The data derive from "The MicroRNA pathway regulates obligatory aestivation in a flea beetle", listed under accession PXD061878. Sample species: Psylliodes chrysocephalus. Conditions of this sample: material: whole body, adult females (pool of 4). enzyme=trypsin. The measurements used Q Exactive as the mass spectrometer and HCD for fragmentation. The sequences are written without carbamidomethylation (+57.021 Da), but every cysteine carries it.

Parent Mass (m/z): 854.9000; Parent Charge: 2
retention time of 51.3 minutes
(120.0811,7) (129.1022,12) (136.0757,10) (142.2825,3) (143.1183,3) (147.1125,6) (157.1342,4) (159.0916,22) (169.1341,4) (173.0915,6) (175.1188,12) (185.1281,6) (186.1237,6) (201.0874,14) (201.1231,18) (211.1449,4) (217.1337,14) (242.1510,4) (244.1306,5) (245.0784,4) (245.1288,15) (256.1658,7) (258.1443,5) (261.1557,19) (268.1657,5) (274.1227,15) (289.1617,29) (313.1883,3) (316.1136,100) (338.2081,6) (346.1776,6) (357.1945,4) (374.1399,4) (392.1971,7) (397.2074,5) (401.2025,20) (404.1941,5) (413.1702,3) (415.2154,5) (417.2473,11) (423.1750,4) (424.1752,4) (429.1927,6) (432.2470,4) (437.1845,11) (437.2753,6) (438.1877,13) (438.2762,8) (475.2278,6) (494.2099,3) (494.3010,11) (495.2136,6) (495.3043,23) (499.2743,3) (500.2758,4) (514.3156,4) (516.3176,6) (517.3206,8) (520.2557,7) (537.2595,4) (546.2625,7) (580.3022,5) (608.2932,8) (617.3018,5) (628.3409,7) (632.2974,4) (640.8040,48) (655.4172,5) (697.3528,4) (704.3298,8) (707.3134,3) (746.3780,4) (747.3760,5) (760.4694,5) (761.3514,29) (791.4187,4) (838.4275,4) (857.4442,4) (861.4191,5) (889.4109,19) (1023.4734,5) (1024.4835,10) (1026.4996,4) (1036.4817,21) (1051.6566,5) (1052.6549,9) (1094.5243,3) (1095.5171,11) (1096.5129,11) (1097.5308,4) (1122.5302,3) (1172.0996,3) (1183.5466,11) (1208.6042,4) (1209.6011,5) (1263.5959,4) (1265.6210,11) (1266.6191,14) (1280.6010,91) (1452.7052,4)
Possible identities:
1. AEDIPFFQGSAAADNR, confident, 99%
PTMs: none
Formula: C74H109N21O26
Theoretical neutral mass: 1707.7853 Da
Intensity explained: 51%
Cleavages seen: 14 of 15
Protein: Laminin subunit beta-1 (PSYICH_LOCUS4601, A0A9P0CS25)
Species: Psylliodes chrysocephalus
Stretches of unproven order: A1-E2
Fragment ions: 120.0811 imm. F; 173.0915 a2; 175.1188 y1; 201.0874 b2; 211.1449 internal IP; 217.1337 internal PF-CO; 245.0784 internal ED; 245.1288 internal PF; 289.1617 y2; 316.1136 b3; 392.1971 internal PFF; 401.2025 a4; 404.1941 y3; 429.1927 b4; 475.2278 y4; 520.2557 internal PFFQ; 546.2625 y5; 617.3018 y6; 632.2974 y12-NH3²⁺; 640.8040 y12²⁺; 697.3528 y13²⁺; 704.3298 y7; 761.3514 y8; 889.4109 y9; 1036.4817 y10; 1183.5466 y11; 1280.6010 y12